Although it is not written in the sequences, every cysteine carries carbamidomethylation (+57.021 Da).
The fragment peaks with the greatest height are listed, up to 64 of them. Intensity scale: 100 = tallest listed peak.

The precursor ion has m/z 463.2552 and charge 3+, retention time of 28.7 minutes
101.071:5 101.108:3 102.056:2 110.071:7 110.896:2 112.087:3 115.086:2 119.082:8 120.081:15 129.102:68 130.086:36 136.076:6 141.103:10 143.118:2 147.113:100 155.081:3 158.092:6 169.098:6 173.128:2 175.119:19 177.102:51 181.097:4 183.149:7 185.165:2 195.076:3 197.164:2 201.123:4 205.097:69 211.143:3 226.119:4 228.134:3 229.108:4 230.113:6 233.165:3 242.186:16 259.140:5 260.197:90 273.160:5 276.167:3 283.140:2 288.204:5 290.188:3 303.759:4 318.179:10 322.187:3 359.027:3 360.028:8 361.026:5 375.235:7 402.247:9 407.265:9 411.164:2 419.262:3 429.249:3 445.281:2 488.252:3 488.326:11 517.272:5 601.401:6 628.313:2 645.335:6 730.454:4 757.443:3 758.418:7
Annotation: y1+ +R 175.119 | y2+ +T 276.167 | y3+ +V 375.235 | y4+ +L 488.326 | y5+ +I 601.401 | y6+ +E 730.454 | b2+ +TQ 230.113 | y1-NH3+ 158.092 | y2-NH3+ 259.140 | imm. Q 101.071 | imm. K 101.108 | imm. E 102.056 | imm. R-NH3 112.087
Suggested sequence: TQQGDKEILVTR
Chance of being right: 0.90
Formula: C58H102N18O21
Calculated monoisotopic mass: 1386.7467 Da
Precursor error: -2.1 ppm
Bond coverage: 7 of 11
Measured neutral mass: 1386.744 Da

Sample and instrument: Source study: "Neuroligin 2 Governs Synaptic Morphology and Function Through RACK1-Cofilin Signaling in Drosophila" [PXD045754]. The sample was taken from Drosophila melanogaster. Conditions of this sample: extract: affinity pull-down. The protein sample was treated with trypsin for digestion. The fragmentation method was HCD, and the measurements were made on Q Exactive.